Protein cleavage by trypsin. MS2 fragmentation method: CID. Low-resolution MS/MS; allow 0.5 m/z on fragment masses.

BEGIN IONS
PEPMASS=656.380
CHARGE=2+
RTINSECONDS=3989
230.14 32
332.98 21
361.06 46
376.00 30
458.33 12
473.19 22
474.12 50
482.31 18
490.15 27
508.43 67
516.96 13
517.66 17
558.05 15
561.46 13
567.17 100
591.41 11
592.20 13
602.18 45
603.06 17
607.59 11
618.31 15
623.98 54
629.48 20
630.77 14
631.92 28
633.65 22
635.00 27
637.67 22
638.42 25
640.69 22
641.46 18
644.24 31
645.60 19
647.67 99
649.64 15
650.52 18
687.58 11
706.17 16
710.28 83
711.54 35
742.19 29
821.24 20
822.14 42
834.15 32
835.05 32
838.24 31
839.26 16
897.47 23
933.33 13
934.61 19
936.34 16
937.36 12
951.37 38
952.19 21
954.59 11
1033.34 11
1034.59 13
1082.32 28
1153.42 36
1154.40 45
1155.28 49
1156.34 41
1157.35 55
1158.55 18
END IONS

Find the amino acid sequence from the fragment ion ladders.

The neutral mass of the precursor (m/z 656.380, 2+) is 1310.745 Da.

y fragments, read from the C-terminus, starting with one water and one proton (19.018):
y1 376.00: +356.98 = K(+229.16)
y2 490.15: +114.15 = N
y4 710.28: +220.13 = a gap consistent with G + Y
y5 838.24: +127.96 = Q
y6 951.37: +113.13 = L/I
Mass difference, last y ion to MH+: 360.38 = M with the terminal +229.16

From the N-terminus, the b series, with one proton (1.007) as its origin:
b1 361.06: +360.05 = M with the terminal +229.16
b2 474.12: +113.06 = L/I
b3 602.18: +128.06 = Q
b5 822.14: +219.96 = a gap consistent with G + Y
b6 936.34: +114.20 = N
The whole peptide (MH+ - H2O) lies 357.40 above the last b ion, matching K(+229.16)

Together the steps give [TMT6plex]-MLQ{219.96}NK[TMT6plex], with each open stretch written as its mass. L = Leu or Ile.

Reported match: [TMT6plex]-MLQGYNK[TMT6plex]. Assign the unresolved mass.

Gap 219.96 -> GY (220.085)
Whole peptide: calculated 1310.742 Da, measured 1310.745.

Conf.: 0.90
Annotated peaks:
376.00	y1
490.15	y2
710.28	y4
838.24	y5
951.37	y6
361.06	b1
474.12	b2
602.18	b3
822.14	b5
936.34	b6
821.24	y5-17
332.98	a1
647.67	precursor-18^2+
603.06	b3 isotope
839.26	y5 isotope
937.36	b6 isotope
952.19	y6 isotope